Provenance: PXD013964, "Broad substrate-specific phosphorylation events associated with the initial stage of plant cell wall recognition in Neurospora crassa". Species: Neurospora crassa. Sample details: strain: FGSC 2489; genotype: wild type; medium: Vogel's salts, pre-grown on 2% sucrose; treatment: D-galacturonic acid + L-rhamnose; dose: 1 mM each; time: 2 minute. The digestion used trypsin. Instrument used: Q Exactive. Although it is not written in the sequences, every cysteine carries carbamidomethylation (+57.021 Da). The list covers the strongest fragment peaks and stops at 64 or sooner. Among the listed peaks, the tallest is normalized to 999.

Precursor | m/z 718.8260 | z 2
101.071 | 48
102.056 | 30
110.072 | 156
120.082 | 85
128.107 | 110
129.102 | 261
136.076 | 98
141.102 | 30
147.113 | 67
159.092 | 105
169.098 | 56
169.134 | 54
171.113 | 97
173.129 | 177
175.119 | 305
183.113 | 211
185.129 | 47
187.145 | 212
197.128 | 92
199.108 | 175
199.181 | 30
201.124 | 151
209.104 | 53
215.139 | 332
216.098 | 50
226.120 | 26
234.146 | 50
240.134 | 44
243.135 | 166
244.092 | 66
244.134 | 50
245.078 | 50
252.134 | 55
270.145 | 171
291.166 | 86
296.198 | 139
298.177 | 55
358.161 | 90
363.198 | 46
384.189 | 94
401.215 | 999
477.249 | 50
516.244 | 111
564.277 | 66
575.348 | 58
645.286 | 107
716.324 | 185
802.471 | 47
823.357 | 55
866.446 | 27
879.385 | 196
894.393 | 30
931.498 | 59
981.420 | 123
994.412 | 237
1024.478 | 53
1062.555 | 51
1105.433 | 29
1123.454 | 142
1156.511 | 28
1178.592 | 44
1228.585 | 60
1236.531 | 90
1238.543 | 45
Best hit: TPAWSAGSDSWGSK
Confidence: 0.99
PTMs: none | Monoisotopic mass: 1435.6368 Da | Error: +0.4 ppm | Backbone bonds with an ion: 10 of 13 | From protein: Transcription elongation factor spt5 (trf-3, Q7S3C4) | Residues whose order the peaks leave open: T1-P2, G7-D9
Labelled peaks:
y1	147.113
y2	234.146
y3	291.166
y4	477.249
y5	564.277
y8	823.357
y9	894.393
y10	981.420
y12	1238.543
b2	199.108
b3	270.145
y1-18	129.102
b3-18	252.134
a2	171.113
imm. W	159.092
Further peaks fit a co-eluting peptide: VTLEDYAEDPER, charge 2, m/z 718.83; its peaks: y1 175.119, b2 201.124, y3 401.215, y4 516.244, y5 645.286, y6 716.324, y7 879.385, y8 994.412, y9 1123.454, y10 1236.531